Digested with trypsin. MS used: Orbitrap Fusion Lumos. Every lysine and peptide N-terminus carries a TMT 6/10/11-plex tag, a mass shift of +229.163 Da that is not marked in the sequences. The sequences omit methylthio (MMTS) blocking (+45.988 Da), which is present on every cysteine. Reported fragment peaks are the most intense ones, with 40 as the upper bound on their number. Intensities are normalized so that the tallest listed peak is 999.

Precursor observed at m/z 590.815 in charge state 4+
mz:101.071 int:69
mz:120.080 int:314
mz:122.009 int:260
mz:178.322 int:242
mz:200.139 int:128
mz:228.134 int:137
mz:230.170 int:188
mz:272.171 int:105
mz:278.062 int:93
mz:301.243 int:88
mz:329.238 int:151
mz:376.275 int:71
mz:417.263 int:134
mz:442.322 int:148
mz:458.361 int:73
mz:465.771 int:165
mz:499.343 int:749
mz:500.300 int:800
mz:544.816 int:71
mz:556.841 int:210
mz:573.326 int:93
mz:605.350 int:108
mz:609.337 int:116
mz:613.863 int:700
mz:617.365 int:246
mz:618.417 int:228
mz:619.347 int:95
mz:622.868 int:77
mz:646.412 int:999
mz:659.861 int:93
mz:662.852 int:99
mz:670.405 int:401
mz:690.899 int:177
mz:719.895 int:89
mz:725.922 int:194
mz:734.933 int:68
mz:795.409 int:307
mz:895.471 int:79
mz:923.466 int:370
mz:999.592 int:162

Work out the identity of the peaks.
646.412 b4; 500.300 y7-H3PO4++; 499.343 b3; 613.863 y9-H3PO4++; 670.405 y10-H3PO4++; 923.466 b6; 120.080 F immonium; 795.409 b5; 618.417 a4; 556.841 y8-H3PO4++; 230.170 tag ion; 999.592 y7-H3PO4; 329.238 b1; 442.322 b2; 228.134 int(LN); 417.263 y5++; 200.139 int(LN-CO); 272.171 y2; 662.852 y9++; 278.062 int(CQ); 301.243 a1; 895.471 a6; 101.071 Q immonium

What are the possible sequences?
1. VLGFCQLNLPS[+79.9663]GKFPR | 99%

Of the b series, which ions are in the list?
b1, b2, b3, b4, b5 and b6.

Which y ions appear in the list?
y2, y5 and y9.

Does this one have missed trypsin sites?
Count: 1. Location: after K13.